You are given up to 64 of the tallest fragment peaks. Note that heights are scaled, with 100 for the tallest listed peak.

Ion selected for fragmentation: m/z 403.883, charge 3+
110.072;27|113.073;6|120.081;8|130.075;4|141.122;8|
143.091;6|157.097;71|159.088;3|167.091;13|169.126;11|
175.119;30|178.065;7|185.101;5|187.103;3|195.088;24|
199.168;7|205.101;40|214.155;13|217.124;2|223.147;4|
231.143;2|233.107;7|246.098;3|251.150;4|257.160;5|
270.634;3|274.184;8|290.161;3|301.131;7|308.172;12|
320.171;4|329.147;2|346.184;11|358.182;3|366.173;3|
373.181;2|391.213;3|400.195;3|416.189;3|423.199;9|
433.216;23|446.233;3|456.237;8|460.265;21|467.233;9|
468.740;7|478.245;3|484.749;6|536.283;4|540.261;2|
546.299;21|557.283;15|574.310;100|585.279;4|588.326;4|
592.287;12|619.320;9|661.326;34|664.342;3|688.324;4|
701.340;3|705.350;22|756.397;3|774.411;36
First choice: (cam)-ALGHLDLSGNR - more likely than not / ALGH(cam)LDLSGNR - less likely
Matched peaks under the best match: 110.072 immonium H; 175.119 y1; 214.155 a2; 308.172 int LGH; 346.184 y3; 416.189 y4-NH3; 423.199 int GHLD; 433.216 y4; 456.237 y8++; 484.749 y9++; 546.299 y5; 661.326 y6; 664.342 b6; 756.397 y7-H2O; 774.411 y7

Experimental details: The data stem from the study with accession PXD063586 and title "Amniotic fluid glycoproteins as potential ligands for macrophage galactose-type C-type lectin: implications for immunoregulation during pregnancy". The sample analysed here came from Homo sapiens. Digested with trypsin. Instrument: Orbitrap Exploris 480.